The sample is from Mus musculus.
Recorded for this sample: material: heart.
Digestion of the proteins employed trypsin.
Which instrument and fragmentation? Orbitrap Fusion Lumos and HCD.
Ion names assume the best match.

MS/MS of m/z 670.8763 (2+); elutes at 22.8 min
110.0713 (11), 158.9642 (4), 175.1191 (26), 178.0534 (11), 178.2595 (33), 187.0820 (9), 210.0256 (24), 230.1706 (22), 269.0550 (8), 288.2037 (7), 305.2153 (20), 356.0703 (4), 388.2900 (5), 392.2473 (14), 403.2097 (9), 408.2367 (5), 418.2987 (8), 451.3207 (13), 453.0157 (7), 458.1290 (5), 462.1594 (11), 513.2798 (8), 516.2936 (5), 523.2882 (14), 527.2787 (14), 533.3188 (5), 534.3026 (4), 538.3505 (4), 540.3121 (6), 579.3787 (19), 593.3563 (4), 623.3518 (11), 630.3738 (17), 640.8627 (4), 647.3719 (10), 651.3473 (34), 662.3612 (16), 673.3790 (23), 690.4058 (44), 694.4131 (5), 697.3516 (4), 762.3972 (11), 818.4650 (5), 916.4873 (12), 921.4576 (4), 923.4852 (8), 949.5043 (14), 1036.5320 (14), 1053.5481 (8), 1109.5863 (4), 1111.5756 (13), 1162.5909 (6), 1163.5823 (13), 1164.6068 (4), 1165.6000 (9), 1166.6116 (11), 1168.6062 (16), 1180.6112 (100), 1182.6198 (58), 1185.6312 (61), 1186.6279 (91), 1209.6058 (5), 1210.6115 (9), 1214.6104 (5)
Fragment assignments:
m/z 175.1191: y1
m/z 288.2037: y2
m/z 593.3563: y5
m/z 690.4058: y6
m/z 818.4650: y7
m/z 949.5043: y8
m/z 392.2473: b1
m/z 523.2882: b2
m/z 651.3473: b3
m/z 916.4873: b6
m/z 1053.5481: b7
m/z 527.2787: b7++
m/z 408.2367: y3-NH3
m/z 673.3790: y6-NH3
m/z 1036.5320: b7-NH3
m/z 623.3518: a3
m/z 662.3612: precursor-NH3++
m/z 403.2097: internal PPAH
m/z 516.2936: internal PPAHL
m/z 110.0713: H immonium
m/z 305.2153: intact tag
Candidate peptides:
1. (tmtpro)-SMQPPAHLR (prob. 99%)
Modified residues: a TMTpro tag on the N-terminus
Molecular formula: C52[13C]7H98N16[15N]2O15S
Share of listed intensity explained: 31%
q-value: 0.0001
Organism: Mus musculus
Measured neutral mass: 1339.738 Da